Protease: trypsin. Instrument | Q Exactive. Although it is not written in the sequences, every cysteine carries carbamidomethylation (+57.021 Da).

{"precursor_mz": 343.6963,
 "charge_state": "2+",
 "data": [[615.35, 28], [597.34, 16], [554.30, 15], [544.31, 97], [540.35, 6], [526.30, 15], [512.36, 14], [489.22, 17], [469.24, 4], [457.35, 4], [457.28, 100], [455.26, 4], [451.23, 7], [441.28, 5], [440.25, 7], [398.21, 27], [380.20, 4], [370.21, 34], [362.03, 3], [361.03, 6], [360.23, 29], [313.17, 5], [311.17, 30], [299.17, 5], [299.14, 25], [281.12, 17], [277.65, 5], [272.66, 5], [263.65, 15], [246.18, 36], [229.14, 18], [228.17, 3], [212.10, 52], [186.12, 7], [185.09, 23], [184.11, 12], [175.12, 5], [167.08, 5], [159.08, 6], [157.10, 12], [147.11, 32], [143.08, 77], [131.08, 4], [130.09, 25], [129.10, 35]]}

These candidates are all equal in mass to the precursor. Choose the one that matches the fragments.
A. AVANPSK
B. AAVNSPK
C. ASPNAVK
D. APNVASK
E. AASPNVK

E: AASPNVK. Matching the b and y ions to the spectrum gives 2 for A, 5 for B, 4 for C, 2 for D and 9 for E.

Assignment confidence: 99%
Fragment annotation:
129.10 → y1-H2O
130.09 → y1-NH3
131.08 → int. AS-CO
143.08 → b2
147.11 → y1
157.10 → int. SP-CO
159.08 → int. AS
167.08 → int. SP-H2O
185.09 → int. SP
212.10 → b3-H2O
228.17 → y2-H2O
229.14 → y4++
246.18 → y2
263.65 → y5-H2O++
272.66 → y5++
281.12 → int. SPN-H2O
299.14 → int. SPN
299.17 → y6-H2O++
311.17 → int. PNV
360.23 → y3
398.21 → int. SPNV
440.25 → y4-NH3
457.28 → y4
526.30 → y5-H2O
544.31 → y5
597.34 → y6-H2O
615.35 → y6